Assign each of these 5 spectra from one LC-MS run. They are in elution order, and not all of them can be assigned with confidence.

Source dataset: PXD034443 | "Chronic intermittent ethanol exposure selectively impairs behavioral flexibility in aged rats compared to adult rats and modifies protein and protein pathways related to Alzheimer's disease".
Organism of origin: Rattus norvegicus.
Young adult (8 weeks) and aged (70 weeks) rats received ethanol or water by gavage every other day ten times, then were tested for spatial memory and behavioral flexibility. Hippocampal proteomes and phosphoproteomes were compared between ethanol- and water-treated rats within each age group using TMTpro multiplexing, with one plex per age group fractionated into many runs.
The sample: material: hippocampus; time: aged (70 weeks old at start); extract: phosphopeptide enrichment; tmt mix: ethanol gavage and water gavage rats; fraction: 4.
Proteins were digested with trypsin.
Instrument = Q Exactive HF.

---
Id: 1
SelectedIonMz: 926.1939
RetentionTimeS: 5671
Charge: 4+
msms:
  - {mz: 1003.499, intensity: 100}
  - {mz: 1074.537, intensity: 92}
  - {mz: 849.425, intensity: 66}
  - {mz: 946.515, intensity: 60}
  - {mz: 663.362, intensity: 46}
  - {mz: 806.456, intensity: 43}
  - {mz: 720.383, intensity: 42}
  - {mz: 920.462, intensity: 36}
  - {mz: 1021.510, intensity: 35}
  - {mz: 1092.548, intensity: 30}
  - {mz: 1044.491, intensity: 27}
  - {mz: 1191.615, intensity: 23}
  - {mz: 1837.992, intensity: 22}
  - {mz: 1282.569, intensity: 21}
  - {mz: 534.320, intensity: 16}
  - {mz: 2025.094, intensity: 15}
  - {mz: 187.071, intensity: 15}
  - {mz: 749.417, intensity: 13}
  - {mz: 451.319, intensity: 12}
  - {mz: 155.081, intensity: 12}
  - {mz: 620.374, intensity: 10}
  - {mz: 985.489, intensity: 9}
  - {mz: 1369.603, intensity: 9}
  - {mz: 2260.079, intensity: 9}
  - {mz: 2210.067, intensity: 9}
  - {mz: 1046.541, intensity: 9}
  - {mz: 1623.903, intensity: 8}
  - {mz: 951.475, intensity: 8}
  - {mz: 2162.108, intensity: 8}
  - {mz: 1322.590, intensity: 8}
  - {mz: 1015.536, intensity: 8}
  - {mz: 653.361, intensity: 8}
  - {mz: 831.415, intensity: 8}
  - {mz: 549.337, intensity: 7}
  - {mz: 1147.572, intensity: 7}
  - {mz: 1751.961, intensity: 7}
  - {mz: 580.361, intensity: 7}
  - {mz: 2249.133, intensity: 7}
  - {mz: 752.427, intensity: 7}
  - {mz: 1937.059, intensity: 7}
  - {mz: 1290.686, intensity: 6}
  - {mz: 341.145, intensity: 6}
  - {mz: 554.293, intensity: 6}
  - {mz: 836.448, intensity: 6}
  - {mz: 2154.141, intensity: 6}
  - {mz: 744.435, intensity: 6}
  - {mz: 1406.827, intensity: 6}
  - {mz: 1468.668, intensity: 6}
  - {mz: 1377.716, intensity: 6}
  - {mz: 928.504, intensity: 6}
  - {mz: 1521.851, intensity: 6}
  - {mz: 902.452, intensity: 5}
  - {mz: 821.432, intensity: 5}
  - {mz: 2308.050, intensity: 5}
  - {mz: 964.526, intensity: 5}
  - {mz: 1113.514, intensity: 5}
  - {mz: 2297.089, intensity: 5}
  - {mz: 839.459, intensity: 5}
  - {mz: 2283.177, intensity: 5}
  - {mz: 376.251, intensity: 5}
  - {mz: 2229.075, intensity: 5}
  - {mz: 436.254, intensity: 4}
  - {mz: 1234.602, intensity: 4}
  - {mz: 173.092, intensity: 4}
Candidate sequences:
1. [+304.2071]-MLAESDES[+79.9663]GDEESVSQTDK[+304.2071]TELQNTLR isolated at M+1	tentative
2. [+304.2071]-MLAESDESGDEES[+79.9663]VSQTDK[+304.2071]TELQNTLR isolated at M+1	doubtful
The site of the modification is ambiguous.
Taxon: Rattus norvegicus
Peaks accounted for (best match): 744.435 = y6 | 1406.827 = y9 +K[+304.2071]TE | 1521.851 = y10 +D | 1837.992 = y13 +SQT | 1937.059 = y14 +V | 436.254 = b1 +[+304.2071]-M | 549.337 = b2 +L | 620.374 = b3 +A | 749.417 = b4 +E | 836.448 = b5 +S | 951.475 = b6 +D | 752.427 = y10-H2O++

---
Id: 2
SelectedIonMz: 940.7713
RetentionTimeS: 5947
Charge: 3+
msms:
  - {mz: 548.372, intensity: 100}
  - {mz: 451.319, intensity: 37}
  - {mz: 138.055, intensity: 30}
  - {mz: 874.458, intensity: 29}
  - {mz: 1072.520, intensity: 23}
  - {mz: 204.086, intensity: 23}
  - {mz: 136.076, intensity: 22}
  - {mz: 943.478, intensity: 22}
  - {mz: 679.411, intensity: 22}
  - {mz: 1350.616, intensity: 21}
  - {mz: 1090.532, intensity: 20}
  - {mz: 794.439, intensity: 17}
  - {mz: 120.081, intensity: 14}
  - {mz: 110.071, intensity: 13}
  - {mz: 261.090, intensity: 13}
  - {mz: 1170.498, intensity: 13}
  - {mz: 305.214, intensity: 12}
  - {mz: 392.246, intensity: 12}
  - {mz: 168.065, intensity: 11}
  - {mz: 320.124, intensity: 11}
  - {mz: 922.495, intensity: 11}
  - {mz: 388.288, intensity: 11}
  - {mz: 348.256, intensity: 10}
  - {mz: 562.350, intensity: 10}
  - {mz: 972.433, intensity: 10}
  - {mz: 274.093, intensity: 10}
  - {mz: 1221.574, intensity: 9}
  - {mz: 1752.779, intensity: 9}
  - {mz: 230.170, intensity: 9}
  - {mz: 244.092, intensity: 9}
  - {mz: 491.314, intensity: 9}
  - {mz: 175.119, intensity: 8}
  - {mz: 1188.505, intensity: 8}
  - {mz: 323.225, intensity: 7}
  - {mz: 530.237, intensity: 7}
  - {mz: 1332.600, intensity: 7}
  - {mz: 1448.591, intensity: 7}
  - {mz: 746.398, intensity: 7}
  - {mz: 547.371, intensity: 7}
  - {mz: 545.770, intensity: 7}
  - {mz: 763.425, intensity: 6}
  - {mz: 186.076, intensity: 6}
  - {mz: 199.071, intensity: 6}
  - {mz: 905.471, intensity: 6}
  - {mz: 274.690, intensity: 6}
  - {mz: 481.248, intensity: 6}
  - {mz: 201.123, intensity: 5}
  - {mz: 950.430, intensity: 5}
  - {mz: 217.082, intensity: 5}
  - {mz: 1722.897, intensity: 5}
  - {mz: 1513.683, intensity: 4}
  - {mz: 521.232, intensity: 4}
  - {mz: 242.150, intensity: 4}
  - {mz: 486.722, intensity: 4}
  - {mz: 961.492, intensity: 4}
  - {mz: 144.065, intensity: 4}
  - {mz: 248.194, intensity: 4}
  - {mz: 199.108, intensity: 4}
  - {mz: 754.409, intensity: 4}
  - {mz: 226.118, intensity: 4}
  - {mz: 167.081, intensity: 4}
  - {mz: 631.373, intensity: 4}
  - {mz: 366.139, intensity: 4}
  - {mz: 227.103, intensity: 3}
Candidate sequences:
1. [+304.2071]-SVASNQ[+0.9840]S[+79.9663]EMEYSSLQDMPK[+304.2071]	leaning
2. [+304.2071]-SVASN[+0.9840]QS[+79.9663]EMEYSSLQDMPK[+304.2071]	doubtful
Peaks accounted for (best match): 451.319 = y1 +K[+304.2071] | 548.372 = y2 +P | 274.690 = y2++ | 679.411 = y3 +M | 794.439 = y4 +D | 922.495 = y5 +Q | 392.246 = b1 +[+304.2071]-S | 491.314 = b2 +V | 562.350 = b3 +A | 763.425 = b5 +SN | 1188.505 = b8 +Q[+0.9840]S[+79.9663]E | 1448.591 = b10 +ME | 905.471 = y5-NH3 | 631.373 = b4-H2O | 746.398 = b5-NH3 | 874.458 = b6-H2O | 961.492 = b7-H3PO4 | 1090.532 = b8-H3PO4 | 1170.498 = b8-H2O | 1221.574 = b9-H3PO4 | 1350.616 = b10-H3PO4 | 1513.683 = b11-H3PO4 | 201.123 = internal-SL | 242.150 = internal-LQ | 244.092 = internal-NQ[+0.9840] | 261.090 = internal-EM | 136.076 = imm Y | 305.214 = cleaved tag

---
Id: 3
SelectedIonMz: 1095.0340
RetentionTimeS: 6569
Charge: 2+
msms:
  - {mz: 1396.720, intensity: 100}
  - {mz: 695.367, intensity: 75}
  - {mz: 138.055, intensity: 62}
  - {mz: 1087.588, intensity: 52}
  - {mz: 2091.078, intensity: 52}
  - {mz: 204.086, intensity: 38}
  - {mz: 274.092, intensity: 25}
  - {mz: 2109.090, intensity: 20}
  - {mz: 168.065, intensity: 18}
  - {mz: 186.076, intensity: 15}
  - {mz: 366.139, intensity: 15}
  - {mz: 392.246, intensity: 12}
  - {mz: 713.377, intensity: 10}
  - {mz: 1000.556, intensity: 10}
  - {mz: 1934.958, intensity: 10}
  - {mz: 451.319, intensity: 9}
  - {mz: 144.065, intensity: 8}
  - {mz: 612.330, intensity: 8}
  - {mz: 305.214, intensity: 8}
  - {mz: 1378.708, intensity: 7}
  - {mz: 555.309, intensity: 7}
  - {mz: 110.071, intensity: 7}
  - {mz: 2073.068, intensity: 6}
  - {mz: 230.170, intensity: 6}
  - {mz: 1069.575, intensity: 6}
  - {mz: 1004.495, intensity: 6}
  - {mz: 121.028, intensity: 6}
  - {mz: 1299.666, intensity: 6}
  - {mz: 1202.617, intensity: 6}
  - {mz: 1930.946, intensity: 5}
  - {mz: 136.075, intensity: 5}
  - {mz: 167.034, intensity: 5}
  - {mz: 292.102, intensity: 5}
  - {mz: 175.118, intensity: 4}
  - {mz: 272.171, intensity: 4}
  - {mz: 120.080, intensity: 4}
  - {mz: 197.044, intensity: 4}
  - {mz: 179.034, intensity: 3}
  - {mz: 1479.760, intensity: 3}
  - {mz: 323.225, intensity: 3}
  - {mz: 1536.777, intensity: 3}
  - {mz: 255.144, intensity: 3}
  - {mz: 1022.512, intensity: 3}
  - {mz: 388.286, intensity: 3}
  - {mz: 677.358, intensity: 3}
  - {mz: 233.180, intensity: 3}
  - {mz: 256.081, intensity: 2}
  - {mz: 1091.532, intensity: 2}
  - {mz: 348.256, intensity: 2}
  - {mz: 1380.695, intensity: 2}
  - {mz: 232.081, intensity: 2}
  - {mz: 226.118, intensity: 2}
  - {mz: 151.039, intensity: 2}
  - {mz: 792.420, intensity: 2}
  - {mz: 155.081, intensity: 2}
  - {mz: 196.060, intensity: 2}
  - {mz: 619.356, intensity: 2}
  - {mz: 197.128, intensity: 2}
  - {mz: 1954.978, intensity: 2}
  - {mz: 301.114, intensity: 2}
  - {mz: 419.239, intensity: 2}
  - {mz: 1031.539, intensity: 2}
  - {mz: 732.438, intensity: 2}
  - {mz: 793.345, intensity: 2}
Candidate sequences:
1. [+304.2071]-SYGT[+79.9663]PPDSPGNLLSFPR	confident
Precursor mass error: +0.4 ppm; Taxon: Rattus norvegicus
Peaks accounted for: 175.118 = y1 +R | 272.171 = y2 +P | 419.239 = y3 +F | 619.356 = y5 +LS | 732.438 = y6 +L | 1000.556 = y9 +PGN | 1087.588 = y10 +S | 1202.617 = y11 +D | 1299.666 = y12 +P | 1396.720 = y13 +P | 392.246 = b1 +[+304.2071]-S | 555.309 = b2 +Y | 612.330 = b3 +G | 793.345 = b4 +T[+79.9663] | 255.144 = y2-NH3 | 1069.575 = y10-H2O | 1378.708 = y13-H2O | 1479.760 = y14-H3PO4 | 1536.777 = y15-H3PO4 | 695.367 = b4-H3PO4 | 792.420 = b5-H3PO4 | 1004.495 = b7-H3PO4 | 1091.532 = b8-H3PO4 | 155.081 = internal-PG | 120.080 = imm F | 136.075 = imm Y | 305.214 = cleaved tag

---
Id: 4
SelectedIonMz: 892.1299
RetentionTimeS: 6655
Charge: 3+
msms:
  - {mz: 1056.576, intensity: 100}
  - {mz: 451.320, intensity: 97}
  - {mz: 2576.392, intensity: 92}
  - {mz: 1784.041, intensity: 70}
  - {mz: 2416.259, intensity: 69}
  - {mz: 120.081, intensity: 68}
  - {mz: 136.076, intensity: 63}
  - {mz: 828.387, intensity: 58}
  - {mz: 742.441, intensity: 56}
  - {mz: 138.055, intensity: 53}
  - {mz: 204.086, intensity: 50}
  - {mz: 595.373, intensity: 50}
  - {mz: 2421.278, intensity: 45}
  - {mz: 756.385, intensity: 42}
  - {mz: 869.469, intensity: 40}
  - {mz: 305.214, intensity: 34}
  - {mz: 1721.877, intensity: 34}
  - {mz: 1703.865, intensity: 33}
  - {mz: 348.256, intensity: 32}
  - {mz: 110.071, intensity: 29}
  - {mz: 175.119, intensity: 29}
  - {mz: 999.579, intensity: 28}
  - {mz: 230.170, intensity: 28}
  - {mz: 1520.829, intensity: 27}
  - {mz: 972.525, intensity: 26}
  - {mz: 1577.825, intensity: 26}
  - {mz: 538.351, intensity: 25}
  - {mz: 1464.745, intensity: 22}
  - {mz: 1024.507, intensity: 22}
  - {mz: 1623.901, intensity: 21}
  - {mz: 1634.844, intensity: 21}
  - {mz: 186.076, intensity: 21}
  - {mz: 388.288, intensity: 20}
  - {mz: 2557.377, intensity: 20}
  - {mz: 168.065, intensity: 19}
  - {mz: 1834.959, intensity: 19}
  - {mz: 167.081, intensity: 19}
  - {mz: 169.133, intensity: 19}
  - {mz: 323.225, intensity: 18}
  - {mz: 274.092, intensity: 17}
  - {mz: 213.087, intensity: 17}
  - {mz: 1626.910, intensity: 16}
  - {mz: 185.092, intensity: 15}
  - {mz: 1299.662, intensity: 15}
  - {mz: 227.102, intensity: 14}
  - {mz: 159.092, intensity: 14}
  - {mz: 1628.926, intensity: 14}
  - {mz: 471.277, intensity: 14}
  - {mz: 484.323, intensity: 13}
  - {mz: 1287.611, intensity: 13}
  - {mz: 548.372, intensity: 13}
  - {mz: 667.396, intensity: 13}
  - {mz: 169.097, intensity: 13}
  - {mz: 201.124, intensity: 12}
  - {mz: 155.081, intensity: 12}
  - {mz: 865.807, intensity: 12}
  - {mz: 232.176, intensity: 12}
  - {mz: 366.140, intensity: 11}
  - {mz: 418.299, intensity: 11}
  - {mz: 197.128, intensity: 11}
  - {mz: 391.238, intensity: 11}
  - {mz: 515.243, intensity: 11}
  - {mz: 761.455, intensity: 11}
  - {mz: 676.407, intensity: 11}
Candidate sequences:
1. [+304.2071]-S[+79.9663]QRPVSN[+0.9840]SSSFLGSLFGSK[+304.2071]	fairly confident
Precursor mass error: +0.7 ppm; Taxon: Rattus norvegicus
Peaks accounted for: 451.320 = y1 +K[+304.2071] | 538.351 = y2 +S | 595.373 = y3 +G | 742.441 = y4 +F | 999.579 = y7 +GSL | 1520.829 = y12 | 471.277 = b6-H3PO4++ | 1056.576 = b7-H3PO4 | 1464.745 = b11-H3PO4 | 1577.825 = b12-H3PO4 | 1634.844 = b13-H3PO4 | 1721.877 = b14-H3PO4 | 1834.959 = b15-H3PO4 | 120.081 = imm F | 305.214 = cleaved tag

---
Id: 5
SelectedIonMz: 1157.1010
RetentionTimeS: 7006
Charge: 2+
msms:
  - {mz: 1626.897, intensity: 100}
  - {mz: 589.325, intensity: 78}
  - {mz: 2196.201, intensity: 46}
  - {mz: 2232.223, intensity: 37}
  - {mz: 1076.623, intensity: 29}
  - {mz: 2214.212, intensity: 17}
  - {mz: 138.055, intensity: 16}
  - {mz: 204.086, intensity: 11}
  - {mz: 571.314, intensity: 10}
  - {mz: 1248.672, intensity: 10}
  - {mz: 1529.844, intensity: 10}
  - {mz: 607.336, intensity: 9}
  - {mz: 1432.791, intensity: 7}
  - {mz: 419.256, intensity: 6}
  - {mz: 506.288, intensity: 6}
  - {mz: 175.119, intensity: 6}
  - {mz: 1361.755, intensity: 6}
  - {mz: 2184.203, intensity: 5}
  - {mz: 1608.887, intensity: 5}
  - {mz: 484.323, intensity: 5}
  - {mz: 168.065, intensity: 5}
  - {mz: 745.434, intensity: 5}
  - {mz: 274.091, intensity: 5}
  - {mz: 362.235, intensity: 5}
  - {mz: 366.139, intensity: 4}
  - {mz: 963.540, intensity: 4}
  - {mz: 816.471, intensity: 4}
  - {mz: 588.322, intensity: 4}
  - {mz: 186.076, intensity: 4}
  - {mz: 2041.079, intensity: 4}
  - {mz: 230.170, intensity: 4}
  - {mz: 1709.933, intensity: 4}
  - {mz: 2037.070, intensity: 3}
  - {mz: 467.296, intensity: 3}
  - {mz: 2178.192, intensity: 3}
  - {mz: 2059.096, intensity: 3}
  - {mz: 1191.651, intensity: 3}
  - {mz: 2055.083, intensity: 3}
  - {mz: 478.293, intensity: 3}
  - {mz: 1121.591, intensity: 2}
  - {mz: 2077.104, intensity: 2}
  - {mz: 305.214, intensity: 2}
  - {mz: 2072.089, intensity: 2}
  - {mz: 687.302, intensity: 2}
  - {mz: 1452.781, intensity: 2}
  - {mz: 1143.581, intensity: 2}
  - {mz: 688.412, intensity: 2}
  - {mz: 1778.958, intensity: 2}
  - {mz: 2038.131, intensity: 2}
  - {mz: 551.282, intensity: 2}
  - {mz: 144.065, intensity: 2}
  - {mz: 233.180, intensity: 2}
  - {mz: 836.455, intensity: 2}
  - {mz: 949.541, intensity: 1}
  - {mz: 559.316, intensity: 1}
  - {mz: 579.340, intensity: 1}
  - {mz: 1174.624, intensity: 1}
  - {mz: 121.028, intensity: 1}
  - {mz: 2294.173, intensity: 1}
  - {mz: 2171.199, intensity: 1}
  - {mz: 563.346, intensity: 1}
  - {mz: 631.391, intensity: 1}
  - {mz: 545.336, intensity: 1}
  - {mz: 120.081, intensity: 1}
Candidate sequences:
1. [+304.2071]-GGST[+79.9663]PPALGDLFAGGFPVLR	confident
Precursor mass error: -0.7 ppm; Taxon: Rattus norvegicus
Peaks accounted for: 175.119 = y1 +R | 484.323 = y4 +PVL | 631.391 = y5 +F | 688.412 = y6 +G | 745.434 = y7 +G | 816.471 = y8 +A | 963.540 = y9 +F | 1076.623 = y10 +L | 1191.651 = y11 +D | 1248.672 = y12 +G | 1361.755 = y13 +L | 1432.791 = y14 +A | 1529.844 = y15 +P | 1626.897 = y16 +P | 362.235 = b1 +[+304.2071]-G | 419.256 = b2 +G | 506.288 = b3 +S | 687.302 = b4 +T[+79.9663] | 467.296 = y4-NH3 | 1174.624 = y11-NH3 | 1608.887 = y16-H2O | 1709.933 = y17-H3PO4 | 589.325 = b4-H3PO4 | 478.293 = a3 | 551.282 = internal-PPALGD | 120.081 = imm F | 305.214 = cleaved tag